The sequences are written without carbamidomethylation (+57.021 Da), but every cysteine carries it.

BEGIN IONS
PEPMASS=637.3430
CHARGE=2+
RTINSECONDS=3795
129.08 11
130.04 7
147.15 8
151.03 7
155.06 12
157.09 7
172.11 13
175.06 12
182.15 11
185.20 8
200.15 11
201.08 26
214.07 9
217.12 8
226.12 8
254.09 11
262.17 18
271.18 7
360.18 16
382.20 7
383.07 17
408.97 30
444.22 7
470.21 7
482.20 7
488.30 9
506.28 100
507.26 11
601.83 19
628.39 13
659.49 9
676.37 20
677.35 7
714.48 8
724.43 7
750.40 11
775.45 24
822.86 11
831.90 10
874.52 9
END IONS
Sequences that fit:
1. QAAEVVGIPFDK (prob. 99%)
Modified residues: none
Elemental formula: C58H92N14O18
Theoretical neutral mass: 1272.6714 Da
Mass error: +0.0 ppm
Cleavages seen: 8 of 11
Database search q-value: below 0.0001
Source protein: Nitroreductase (MSMEI_1596, I7G631)
Taxon: Mycolicibacterium smegmatis
Neutral mass: 1272.671 Da
Stretches of unproven order: Q1-A2, G7-I8, P9-F10
Ions assigned:
506.28	y4
775.45	y7
676.37	y6
262.17	y2
172.11	a2
628.39	prec-H2O²⁺
200.15	b2
182.15	b2-H2O
750.40	b8-H2O
507.26	y4 iso1
254.09	b3-NH3
129.08	y1-H2O
874.52	y8
488.30	y4-H2O
147.15	y1
382.20	b4-H2O
482.20	b5-NH3
677.35	y6 iso1
271.18	b3

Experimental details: The sample was obtained from Mycolicibacterium smegmatis. Conditions of this sample: material: whole cells; medium: Middlebrook 7H9; time: mid-exponential phase (OD600 0.8); genotype: nagA deletion mutant. The proteins were cleaved with trypsin. The peptides were measured on Orbitrap Fusion. Fragments were measured at unit resolution, so match them within 0.5 m/z.